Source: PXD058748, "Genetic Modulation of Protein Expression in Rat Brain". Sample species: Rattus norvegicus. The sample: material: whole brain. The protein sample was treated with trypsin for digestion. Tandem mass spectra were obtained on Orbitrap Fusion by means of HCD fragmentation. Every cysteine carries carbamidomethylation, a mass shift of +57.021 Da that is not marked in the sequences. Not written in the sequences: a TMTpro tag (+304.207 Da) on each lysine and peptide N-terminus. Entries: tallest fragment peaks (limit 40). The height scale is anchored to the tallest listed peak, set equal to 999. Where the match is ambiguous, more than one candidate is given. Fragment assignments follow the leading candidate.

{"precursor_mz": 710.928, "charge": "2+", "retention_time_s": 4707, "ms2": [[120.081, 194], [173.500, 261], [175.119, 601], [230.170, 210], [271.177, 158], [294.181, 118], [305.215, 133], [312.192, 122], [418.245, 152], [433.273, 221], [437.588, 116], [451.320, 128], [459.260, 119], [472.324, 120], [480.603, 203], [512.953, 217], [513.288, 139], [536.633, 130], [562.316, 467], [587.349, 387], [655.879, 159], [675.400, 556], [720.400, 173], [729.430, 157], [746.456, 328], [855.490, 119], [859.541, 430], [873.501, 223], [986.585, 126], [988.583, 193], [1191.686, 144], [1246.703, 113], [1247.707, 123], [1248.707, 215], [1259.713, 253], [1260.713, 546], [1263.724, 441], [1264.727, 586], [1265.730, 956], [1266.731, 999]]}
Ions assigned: 120.081: imm(F), 175.119: y1+, 271.177: y2-NH3+, 294.181: LPT-H2O internal, 305.215: intact tag, 312.192: LPT internal, 418.245: y3-NH3+, 433.273: b1+, 459.260: PTLF internal, 562.316: b2+, 675.400: b3+, 729.430: y6-NH3+, 746.456: y6+, 855.490: b5-H2O+, 859.541: y7+, 873.501: b5+, 986.585: b6+, 988.583: y8+
Proposed peptides:
#1 QELPTLFLR	very high
Chemical formula: C60[13C]7H110N14[15N]2O17; Calculated mass: 1419.8410 Da; Intensity explained: 40%; Bond coverage: 6 of 8; Precursor neutral mass: 1419.841 Da